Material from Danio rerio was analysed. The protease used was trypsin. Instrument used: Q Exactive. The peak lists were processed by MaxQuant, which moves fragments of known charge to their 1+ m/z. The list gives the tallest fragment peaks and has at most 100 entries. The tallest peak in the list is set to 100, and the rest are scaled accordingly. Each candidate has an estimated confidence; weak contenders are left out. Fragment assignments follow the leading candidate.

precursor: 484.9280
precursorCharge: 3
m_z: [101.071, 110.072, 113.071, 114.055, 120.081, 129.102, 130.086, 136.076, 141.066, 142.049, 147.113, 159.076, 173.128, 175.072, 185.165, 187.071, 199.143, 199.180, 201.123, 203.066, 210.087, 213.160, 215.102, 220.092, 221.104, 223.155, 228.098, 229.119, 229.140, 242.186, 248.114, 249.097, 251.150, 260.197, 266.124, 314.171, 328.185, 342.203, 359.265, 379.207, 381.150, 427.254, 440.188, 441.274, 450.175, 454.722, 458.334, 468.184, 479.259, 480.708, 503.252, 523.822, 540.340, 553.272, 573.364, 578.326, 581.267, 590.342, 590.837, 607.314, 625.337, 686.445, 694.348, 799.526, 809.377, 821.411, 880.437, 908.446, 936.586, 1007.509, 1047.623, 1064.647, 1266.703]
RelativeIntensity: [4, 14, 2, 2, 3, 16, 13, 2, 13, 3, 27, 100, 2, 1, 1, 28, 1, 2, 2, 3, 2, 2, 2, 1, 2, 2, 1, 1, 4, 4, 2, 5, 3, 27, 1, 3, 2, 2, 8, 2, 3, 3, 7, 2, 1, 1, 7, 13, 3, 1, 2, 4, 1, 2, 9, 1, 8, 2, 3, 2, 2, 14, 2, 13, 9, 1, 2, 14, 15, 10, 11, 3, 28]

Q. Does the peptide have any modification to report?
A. No.

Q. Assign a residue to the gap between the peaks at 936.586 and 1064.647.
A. A gap of 128.061 fits glutamine (Q), residue mass 128.059.

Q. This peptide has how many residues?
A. A total of 13 residues.

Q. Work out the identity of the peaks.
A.
a2: 159.076
b2: 187.071
y11: 1266.703
y1: 147.113
y2: 260.197
y1-H2O: 129.102
y8: 936.586
y6: 686.445
immonium H: 110.072
y1-NH3: 130.086
int. SDQH: 468.184
y7: 799.526
y9-NH3: 1047.623
y5: 573.364
y3: 359.265
y4: 458.334
immonium Q: 101.071
y9-H2O++: 523.822
y2-H2O: 242.186
int. SD: 203.066
int. HI: 251.150
int. DQH: 381.150
y9: 1064.647
int. DVV: 314.171
int. HIID: 479.259
int. IDVV: 427.254
int. DV: 215.102
y10++: 590.342
int. IDV: 328.185
int. QHI: 379.207
int. IIDV: 441.274
int. VL: 213.160
y11-NH3++: 625.337
int. ID-CO: 201.123
int. IID: 342.203
int. HI-CO: 223.155
int. VV: 199.143
int. VL-CO: 185.165
int. QH: 266.124
int. ID: 229.119
int. SD-CO: 175.072

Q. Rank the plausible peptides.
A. {"DASDQHIIDVVLK": "near certain"}

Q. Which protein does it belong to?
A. Collagen alpha-2(IX) chain precursor (col9a2, Q1LXU2), residues 519 to 531.

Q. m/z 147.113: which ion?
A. The annotation at m/z 147.113 is y1, which stands for the last residue (K), charge 1+.

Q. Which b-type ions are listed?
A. b2.

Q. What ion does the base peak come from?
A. m/z 159.076 = a2; the first 2 residues (DA), charge 1+, minus CO.